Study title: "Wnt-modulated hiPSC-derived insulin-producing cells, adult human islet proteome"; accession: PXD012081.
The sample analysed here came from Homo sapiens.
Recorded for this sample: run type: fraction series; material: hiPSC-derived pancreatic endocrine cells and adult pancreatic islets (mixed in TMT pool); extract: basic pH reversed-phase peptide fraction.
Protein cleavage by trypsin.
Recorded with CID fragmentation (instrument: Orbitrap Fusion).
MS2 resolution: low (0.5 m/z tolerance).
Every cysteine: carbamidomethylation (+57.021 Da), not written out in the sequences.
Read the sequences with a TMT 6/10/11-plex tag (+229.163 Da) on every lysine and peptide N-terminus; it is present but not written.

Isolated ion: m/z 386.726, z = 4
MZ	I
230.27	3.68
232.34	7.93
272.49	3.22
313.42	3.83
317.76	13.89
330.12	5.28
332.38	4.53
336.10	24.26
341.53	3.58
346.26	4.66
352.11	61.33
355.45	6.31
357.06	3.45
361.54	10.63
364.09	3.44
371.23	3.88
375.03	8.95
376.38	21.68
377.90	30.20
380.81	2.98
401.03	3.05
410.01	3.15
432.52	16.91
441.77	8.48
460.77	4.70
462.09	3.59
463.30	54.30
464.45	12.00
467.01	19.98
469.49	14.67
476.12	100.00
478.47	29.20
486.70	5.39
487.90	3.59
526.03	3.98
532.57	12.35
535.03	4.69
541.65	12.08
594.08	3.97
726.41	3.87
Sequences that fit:
* FVIHHSMSK	99%
PTMs: only the fixed ones; Monoisotopic mass: 1542.8746 Da; Bonds covered: 7 of 8; Stretches of unproven order: F1-V2
Fragment ions: b6^2 or b2 476.12 | y2 463.30 | y6^2 478.47 | y1 376.38 | b6-H2O^2 467.01 | b5^2 432.52 | y6-H2O^2 469.49 | b6^3 317.76 | b7-H2O^2 532.57 | b7^2 541.65 | y2 M+1 464.45 | b7^3 361.54 | y7^2 535.03 | b4 726.41 | y5^2 410.01